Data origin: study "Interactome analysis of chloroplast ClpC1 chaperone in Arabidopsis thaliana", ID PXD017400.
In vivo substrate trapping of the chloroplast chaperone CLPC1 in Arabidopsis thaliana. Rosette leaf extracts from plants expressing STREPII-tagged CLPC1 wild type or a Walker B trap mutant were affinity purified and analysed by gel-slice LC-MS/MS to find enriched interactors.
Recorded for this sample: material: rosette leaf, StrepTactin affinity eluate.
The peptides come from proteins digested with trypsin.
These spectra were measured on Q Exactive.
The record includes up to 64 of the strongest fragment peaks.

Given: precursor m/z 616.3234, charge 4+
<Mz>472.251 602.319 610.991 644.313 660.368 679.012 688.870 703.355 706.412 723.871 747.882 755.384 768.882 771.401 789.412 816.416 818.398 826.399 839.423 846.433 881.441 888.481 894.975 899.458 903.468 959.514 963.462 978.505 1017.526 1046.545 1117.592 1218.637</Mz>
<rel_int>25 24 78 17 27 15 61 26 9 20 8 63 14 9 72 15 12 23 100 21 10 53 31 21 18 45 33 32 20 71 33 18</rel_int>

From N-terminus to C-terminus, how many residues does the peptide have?
The peptide has 23 residues.

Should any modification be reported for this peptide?
No reportable modification.

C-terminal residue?
It is lysine (K).

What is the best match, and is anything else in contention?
{"VVTELDKPSSSTTASAVELDREK": 0.99}

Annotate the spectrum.
660.368  y5
789.412  y6
888.481  y7
959.514  y8
1046.545  y9
1117.592  y10
1218.637  y11
839.423  y16^2+
903.468  y17^2+
1017.526  y19^2+
755.384  y21^3+
771.401  y6-H2O

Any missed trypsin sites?
n = 1; after R21.